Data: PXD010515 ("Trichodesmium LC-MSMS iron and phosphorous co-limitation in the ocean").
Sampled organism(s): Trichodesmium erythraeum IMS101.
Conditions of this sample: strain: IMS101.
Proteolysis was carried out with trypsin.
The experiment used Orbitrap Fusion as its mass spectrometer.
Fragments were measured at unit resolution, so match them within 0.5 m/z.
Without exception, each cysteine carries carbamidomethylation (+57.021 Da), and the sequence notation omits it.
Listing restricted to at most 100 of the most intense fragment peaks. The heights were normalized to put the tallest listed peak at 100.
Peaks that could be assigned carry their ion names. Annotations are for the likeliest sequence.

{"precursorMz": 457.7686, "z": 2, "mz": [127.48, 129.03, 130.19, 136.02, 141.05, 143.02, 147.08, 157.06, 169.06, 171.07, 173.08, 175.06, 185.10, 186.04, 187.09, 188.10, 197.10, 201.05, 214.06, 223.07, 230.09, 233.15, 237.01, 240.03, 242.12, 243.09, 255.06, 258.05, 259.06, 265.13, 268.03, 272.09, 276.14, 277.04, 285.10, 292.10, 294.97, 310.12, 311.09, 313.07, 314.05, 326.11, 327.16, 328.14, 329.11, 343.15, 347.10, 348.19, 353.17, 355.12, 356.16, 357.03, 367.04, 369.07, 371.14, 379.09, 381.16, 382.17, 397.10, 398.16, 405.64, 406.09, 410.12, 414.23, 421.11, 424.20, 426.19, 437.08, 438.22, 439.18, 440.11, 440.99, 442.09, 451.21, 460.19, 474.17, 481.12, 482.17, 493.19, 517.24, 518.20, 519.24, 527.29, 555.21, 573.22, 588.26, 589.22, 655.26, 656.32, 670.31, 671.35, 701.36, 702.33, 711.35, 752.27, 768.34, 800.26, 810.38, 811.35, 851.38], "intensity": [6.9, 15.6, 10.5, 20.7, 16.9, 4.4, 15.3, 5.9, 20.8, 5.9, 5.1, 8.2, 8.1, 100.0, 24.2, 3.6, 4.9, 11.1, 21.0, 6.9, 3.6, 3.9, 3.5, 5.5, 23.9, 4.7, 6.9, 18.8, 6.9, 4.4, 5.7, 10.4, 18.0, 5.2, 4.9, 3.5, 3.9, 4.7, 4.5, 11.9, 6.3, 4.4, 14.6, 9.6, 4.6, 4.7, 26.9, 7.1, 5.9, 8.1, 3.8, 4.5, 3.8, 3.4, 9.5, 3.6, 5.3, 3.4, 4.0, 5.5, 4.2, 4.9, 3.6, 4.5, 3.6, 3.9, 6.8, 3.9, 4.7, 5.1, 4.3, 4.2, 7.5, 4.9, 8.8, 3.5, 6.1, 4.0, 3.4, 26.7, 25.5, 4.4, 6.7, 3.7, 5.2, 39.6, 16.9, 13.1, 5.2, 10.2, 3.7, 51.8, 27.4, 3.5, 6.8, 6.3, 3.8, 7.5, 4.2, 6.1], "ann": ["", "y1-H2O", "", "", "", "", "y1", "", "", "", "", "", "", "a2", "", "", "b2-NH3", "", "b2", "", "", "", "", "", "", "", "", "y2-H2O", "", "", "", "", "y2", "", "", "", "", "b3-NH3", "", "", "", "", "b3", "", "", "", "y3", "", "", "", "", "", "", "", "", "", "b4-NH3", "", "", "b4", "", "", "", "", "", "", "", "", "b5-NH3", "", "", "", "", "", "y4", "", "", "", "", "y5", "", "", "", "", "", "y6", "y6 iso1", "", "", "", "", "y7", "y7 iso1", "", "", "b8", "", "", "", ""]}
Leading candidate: NVLAGLAEK (99%)
Molecular formula: C40H71N11O13; Explained intensity: 44%; Bond coverage: 7 of 8; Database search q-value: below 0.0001; Species: Trichodesmium erythraeum; Observed mass: 913.523 Da